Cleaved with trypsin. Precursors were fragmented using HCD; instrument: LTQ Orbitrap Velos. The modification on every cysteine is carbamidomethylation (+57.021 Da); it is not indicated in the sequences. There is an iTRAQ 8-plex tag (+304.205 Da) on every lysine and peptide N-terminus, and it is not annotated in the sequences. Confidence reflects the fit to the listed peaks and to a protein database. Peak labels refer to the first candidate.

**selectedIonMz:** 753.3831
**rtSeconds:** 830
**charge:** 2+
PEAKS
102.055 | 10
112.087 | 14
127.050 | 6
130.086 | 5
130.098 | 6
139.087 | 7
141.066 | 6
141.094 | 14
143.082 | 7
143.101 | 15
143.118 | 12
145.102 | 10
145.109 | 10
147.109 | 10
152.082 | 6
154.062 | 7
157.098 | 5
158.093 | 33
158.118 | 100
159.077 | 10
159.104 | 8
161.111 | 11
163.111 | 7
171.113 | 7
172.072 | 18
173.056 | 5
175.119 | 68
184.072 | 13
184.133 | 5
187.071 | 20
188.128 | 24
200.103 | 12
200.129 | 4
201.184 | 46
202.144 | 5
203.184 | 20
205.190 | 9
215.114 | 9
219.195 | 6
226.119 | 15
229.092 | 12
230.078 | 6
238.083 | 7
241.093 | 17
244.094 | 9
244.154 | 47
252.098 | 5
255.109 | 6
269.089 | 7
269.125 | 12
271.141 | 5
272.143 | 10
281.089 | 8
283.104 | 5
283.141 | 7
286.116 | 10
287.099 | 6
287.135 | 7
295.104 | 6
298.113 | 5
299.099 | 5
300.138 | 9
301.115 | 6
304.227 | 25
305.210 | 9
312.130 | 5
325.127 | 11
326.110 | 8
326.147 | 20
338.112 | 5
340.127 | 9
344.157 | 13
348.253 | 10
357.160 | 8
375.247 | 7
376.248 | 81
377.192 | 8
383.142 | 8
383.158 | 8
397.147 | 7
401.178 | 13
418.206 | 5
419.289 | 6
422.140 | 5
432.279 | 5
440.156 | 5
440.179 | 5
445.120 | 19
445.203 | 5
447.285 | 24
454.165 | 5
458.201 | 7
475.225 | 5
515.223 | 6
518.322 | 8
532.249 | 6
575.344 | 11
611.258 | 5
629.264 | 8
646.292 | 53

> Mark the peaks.
m/z 175.119: y1 +R
m/z 418.206: y4 +GGE
m/z 475.225: y5 +G
m/z 532.249: y6 +G
m/z 646.292: y8 +GG
m/z 376.248: b1 +A
m/z 447.285: b2 +A
m/z 518.322: b3 +A
m/z 575.344: b4 +G
m/z 158.093: y1-NH3
m/z 287.135: y2-NH3
m/z 344.157: y3-NH3
m/z 401.178: y4-NH3
m/z 458.201: y5-NH3
m/z 515.223: y6-NH3
m/z 629.264: y8-NH3
m/z 348.253: a1
m/z 419.289: a2
m/z 172.072: internal-GGG
m/z 200.103: internal-AAG
m/z 229.092: internal-GGGG
m/z 230.078: internal-GDG
m/z 244.094: internal-GGE
m/z 287.099: internal-GDGG
m/z 301.115: internal-GGGE
m/z 102.055: imm E
m/z 112.087: imm R-NH3
m/z 305.210: whole tag

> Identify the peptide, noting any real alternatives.
AAAGLGDGGGGGGER
P(correct): 0.99

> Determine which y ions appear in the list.
y1, y4, y5, y6 and y8.

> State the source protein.
RUN and FYVE domain-containing protein 1 (Rufy1, F1LR42, Rattus norvegicus), residues 91 to 105.